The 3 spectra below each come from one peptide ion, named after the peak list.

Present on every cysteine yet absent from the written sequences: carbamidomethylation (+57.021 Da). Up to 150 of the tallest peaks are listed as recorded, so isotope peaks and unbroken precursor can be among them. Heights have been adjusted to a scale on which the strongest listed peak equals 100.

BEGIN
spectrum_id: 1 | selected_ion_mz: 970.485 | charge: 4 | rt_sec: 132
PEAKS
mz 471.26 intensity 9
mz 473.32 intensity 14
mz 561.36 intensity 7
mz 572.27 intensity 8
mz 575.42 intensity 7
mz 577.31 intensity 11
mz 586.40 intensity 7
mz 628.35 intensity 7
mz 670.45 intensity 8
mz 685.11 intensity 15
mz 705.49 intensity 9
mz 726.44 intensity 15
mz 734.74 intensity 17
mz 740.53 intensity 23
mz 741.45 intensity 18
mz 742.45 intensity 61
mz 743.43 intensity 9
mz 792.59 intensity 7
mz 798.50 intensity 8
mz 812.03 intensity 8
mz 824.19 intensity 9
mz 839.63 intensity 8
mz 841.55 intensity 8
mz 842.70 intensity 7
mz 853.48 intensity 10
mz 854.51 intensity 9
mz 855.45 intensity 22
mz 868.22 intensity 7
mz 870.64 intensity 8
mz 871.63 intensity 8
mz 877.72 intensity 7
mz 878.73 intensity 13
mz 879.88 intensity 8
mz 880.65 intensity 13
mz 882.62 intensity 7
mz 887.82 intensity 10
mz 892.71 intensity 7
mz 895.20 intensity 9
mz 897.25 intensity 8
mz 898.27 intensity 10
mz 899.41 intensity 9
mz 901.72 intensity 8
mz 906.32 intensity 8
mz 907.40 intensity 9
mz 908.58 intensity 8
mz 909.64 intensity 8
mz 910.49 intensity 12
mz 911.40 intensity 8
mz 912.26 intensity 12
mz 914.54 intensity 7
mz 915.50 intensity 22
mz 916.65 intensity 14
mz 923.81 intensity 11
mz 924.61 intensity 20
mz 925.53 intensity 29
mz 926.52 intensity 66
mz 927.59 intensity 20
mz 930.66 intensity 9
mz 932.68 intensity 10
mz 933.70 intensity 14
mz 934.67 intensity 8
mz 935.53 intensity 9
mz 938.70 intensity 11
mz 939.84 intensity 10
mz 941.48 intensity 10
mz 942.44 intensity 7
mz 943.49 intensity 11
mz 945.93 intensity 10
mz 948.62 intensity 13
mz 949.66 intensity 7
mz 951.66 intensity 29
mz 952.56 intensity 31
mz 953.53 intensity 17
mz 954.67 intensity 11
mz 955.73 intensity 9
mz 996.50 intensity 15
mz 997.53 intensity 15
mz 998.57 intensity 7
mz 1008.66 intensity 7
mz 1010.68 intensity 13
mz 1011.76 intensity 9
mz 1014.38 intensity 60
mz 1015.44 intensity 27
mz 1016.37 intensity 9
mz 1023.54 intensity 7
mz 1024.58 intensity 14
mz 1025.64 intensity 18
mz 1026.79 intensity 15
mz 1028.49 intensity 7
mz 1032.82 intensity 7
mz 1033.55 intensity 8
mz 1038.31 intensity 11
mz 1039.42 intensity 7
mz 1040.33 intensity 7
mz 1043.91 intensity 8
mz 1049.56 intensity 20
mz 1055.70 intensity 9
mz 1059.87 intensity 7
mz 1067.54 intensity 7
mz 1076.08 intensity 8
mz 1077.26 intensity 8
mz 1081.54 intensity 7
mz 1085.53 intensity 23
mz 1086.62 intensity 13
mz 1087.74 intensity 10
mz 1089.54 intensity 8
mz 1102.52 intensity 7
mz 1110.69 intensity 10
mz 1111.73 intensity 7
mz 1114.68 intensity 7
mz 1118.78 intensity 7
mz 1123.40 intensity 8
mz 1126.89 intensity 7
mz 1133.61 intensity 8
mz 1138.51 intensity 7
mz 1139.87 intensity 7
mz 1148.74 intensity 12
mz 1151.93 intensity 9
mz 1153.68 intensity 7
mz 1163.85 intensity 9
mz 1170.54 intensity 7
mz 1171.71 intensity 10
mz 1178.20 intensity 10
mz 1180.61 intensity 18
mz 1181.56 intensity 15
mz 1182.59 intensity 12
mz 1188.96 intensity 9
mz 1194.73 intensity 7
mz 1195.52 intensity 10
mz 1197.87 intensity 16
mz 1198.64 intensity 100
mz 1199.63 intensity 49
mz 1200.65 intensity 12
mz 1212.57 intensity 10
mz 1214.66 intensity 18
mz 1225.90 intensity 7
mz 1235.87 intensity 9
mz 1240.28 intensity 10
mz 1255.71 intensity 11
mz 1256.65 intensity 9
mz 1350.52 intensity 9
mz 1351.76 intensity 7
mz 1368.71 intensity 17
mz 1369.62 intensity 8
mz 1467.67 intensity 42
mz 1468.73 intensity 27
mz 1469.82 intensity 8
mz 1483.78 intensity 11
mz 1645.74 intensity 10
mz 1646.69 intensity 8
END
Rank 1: GVYGGKDGSFCGALVVINGQFSLALTDNGLKIMYLSN (good)
Formula: C173H272N44O53S2 | Matched intensity: 10% | Measured neutral mass: 3877.911 Da
Peak assignments:
740.53: y6
898.27: b18^2+
926.52: b19^2+
1014.38: y18^2+
1255.71: y23^2+
1368.71: y12

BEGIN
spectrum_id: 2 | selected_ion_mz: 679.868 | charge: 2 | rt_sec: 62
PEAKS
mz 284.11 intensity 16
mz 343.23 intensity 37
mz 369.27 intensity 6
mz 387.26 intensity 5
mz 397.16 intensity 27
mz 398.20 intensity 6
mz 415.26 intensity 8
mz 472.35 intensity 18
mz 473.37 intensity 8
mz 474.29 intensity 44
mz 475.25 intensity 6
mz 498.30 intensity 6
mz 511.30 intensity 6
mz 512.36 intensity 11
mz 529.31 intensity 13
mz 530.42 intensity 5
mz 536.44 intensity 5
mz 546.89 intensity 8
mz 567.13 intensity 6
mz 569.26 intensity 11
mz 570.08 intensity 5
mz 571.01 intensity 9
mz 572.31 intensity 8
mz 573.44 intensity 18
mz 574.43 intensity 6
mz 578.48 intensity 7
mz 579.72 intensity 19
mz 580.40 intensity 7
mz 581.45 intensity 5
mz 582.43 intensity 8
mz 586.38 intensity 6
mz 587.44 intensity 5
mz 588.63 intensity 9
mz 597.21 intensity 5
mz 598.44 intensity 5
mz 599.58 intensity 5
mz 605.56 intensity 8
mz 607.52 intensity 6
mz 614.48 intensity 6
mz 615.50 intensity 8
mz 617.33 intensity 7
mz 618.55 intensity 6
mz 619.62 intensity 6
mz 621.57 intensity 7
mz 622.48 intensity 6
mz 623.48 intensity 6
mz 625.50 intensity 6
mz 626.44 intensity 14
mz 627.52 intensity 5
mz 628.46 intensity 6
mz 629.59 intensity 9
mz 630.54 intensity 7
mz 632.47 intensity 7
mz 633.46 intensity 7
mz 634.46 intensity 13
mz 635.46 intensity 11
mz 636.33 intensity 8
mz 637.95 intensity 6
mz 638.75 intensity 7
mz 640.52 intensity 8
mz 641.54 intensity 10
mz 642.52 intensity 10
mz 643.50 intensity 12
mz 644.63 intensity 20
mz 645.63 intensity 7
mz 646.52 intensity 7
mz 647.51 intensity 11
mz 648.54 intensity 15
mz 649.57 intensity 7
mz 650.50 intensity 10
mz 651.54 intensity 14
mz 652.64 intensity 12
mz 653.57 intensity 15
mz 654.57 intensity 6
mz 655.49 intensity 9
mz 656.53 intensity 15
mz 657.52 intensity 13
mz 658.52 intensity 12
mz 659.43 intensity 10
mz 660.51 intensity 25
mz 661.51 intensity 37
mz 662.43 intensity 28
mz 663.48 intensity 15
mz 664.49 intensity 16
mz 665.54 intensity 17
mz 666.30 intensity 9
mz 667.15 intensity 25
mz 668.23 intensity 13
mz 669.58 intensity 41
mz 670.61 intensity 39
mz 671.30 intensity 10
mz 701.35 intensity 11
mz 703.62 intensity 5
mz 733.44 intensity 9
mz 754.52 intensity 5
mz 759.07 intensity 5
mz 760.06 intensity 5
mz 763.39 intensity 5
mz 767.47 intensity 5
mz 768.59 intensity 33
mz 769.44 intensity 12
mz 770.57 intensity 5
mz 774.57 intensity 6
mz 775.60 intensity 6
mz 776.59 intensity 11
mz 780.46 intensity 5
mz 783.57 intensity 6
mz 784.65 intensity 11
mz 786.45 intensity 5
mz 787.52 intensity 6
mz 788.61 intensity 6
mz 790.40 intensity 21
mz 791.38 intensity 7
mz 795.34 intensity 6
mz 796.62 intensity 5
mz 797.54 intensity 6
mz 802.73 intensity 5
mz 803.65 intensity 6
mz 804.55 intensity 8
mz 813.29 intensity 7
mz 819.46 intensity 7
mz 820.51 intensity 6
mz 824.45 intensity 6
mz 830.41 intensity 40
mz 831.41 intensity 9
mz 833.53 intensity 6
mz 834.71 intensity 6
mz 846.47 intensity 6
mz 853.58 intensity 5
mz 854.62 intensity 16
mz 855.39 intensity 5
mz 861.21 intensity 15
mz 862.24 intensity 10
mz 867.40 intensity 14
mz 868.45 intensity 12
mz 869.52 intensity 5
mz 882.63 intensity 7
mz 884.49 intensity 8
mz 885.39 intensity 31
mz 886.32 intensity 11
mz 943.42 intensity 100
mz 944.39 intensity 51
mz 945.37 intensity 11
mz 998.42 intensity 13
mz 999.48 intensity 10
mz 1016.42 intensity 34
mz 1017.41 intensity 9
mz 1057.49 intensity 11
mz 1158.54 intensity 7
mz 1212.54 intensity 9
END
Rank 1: SLTNIEQVMPVK (firm)
Formula: C59H103N15O19S | Matched intensity: 30% | Measured neutral mass: 1357.721 Da
Peak assignments:
284.11: b3-18
343.23: y3
472.35: y8^2+
474.29: y4
475.25: y4 iso1
511.30: b5-18
529.31: b5
530.42: b5 iso1
573.44: y5
574.43: y5 iso1
701.35: y6
786.45: b7
830.41: y7
831.41: y7 iso1
867.40: b8-18
885.39: b8
886.32: b8 iso1
943.42: y8
944.39: y8 iso1
998.42: b9-18
1016.42: b9
1017.41: b9 iso1
1057.49: y9
1158.54: y10
1212.54: b11

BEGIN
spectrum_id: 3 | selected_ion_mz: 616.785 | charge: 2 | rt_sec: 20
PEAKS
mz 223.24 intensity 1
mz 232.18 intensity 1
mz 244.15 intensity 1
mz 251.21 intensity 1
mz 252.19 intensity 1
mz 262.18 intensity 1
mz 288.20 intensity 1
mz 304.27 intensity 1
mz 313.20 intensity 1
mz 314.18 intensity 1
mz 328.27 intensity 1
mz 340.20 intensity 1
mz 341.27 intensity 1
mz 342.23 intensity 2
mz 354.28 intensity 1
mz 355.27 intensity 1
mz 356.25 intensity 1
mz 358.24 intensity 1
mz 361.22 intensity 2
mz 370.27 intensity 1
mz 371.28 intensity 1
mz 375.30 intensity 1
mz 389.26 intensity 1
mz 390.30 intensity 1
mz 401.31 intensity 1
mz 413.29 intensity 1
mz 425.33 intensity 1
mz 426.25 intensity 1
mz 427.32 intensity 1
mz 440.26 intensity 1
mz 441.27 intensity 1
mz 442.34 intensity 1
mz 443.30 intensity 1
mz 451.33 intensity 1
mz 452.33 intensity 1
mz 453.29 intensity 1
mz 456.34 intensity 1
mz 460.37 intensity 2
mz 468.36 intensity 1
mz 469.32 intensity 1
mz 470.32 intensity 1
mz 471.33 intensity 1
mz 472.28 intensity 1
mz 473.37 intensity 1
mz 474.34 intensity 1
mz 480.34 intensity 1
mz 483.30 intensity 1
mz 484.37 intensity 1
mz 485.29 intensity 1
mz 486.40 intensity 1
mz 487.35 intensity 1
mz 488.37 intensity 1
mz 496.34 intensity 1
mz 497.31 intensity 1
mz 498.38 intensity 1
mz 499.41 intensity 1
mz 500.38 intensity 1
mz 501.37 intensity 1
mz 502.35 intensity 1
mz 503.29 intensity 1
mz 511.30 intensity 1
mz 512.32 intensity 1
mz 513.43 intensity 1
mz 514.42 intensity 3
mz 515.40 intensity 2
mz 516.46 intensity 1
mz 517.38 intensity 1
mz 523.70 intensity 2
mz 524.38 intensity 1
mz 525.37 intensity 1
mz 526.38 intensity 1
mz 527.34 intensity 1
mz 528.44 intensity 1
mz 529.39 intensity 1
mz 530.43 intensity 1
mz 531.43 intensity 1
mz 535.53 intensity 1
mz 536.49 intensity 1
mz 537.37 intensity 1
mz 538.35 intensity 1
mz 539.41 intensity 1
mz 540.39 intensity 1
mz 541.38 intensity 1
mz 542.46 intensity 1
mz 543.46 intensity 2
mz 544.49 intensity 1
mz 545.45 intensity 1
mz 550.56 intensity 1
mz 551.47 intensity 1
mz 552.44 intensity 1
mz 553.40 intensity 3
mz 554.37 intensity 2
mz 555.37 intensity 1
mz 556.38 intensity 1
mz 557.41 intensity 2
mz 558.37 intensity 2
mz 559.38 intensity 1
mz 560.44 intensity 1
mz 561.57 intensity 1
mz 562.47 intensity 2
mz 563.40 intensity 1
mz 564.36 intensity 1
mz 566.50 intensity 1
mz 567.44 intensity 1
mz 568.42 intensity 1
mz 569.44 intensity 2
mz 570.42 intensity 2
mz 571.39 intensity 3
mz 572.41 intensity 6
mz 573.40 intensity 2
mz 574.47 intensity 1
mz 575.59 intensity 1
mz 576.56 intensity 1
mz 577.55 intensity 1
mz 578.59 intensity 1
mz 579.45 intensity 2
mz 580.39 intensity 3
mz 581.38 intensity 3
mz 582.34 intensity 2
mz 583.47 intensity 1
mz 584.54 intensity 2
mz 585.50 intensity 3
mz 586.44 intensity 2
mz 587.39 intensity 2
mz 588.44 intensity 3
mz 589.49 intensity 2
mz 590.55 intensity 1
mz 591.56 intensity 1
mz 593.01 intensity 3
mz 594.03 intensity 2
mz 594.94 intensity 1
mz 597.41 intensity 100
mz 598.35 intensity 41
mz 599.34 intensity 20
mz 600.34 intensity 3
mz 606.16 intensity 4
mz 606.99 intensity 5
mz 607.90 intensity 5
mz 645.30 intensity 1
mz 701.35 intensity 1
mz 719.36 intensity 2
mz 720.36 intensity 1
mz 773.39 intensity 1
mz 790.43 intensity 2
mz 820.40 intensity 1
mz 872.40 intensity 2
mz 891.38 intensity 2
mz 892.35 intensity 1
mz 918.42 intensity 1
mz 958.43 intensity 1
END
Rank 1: GEQQAMQVGER (good)
Formula: C48H81N17O19S | Matched intensity: 3% | Measured neutral mass: 1231.555 Da
Peak assignments:
361.22: y3
514.42: b5
571.39: y5-17
719.36: y6
720.36: y6 iso1

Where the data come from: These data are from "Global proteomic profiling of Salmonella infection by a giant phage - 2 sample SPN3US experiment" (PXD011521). Cells pelleted and boiled in SDS buffer; SDS-PAGE with six gel slices per lane; TCEP reduction, iodoacetamide alkylation, trypsin digestion; label-free HPLC-ESI-MS/MS on an LTQ Orbitrap Velos Pro. The peptides result from digestion with trypsin. The measurements were made on LTQ Orbitrap Velos. MS2 resolution: low (0.5 m/z tolerance).